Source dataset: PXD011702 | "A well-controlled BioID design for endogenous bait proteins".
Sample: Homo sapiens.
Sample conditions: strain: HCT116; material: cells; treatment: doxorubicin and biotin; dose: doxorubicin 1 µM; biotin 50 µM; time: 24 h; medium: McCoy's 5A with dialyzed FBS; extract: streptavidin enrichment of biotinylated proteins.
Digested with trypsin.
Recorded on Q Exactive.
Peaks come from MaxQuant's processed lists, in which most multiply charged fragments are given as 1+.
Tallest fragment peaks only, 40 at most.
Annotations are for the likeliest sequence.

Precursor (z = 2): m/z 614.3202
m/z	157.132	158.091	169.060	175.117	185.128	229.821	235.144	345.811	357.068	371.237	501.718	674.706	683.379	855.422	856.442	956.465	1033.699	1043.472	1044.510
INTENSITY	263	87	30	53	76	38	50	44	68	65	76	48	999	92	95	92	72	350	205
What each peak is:
175.117	y(1)
371.237	y(3)
683.379	y(6)
855.422	y(8)
956.465	y(9)
185.128	b(2)
158.091	y(1)-NH3
157.132	a(2)
Peptide call: ALSTGDPSQPVR [very strong, 99%]
PTMs: none; Theoretical neutral mass: 1226.6255 Da; Cleavages seen: 6 of 11; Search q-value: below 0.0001; Peptide ends: one end was not made by the enzyme; Order not shown by the fragments: A1-L2, G5-D6, P7-Q9, P10-V11